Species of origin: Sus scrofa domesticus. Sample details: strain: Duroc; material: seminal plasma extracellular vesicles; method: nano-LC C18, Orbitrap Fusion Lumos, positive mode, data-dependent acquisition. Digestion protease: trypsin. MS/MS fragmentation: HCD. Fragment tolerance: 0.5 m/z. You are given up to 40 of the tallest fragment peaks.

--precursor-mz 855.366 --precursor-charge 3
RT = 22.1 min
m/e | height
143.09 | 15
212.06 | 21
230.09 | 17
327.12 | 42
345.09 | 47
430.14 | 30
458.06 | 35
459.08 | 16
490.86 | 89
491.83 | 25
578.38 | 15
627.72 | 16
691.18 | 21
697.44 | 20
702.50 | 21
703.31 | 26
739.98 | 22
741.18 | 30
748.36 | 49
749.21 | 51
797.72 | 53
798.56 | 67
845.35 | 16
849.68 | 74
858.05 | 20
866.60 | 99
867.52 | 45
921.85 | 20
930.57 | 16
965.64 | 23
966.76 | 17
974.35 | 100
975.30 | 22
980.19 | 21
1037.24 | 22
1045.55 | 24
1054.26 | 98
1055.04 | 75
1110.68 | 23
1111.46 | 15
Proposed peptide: (+27.99)-GGSDLC(+57.02)SQHVNGQTDNFGNC(+57.02)RGR
ID confidence: 0.90
Theoretical neutral mass: 2563.0677 Da; Bond coverage: 9 of 22; Measured neutral mass: 2563.076 Da
Fragment ions:
y8+	980.19
y8++	490.86
y12++	691.18
y13++	748.36
y16++	930.57
y17++	974.35
y18++	1054.26
y18+++	703.31
y19++	1110.68
b2+	143.09
b3+	230.09
b4+	345.09
b5+	458.06
b3-H2O+	212.06
b4-H2O+	327.12
a5+	430.14
y14++ or b22+++	797.72
y15++ or y7+	866.60